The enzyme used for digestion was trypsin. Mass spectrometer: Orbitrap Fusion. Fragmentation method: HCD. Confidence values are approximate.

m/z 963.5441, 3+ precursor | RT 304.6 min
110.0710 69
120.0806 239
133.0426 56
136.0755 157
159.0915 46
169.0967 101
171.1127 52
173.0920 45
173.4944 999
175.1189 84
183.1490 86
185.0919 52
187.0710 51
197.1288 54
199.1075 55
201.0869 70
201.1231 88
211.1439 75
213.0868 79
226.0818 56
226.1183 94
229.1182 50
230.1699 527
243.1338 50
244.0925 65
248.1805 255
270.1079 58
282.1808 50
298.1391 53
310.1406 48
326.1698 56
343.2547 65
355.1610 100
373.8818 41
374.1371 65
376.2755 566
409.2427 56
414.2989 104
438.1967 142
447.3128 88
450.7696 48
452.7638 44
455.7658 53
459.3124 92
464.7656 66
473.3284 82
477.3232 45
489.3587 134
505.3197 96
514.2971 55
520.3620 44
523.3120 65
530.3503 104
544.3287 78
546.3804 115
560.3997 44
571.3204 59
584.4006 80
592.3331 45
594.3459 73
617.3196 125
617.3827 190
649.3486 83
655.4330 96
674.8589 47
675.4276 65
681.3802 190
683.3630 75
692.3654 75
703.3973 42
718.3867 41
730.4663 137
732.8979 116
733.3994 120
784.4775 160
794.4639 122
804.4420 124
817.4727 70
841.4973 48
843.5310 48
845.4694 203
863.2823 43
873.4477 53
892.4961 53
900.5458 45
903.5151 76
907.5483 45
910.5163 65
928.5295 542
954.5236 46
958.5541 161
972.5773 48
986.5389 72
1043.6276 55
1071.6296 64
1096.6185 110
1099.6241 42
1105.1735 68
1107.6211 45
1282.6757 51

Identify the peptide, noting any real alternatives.
[+229.1629]-LGLAAEGSPAGETVISVAELISAM[+15.9949]K[+229.1629]
Estimated probability: 90%

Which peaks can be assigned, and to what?
mz,ion
376.28,y1+ +K[+229.1629]
523.31,y2+ +M[+15.9949]
594.35,y3+ +A
681.38,y4+ +S
794.46,y5+ +I
907.55,y6+ +L
1107.62,y8+ +AE
343.25,b1+ +[+229.1629]-L
584.40,b4+ +GLA
655.43,b5+ +A
784.48,b6+ +E
841.50,b7+ +G
928.53,b8+ +S
1096.62,b10+ +PA
1282.68,b12+ +GE
459.31,y2-CH4SO+
530.35,y3-CH4SO+
617.38,y4-CH4SO+
730.47,y5-CH4SO+
1043.63,y8-CH4SO+
910.52,b8-H2O+
226.12,int PAG
355.16,int PAGE
230.17,intact tag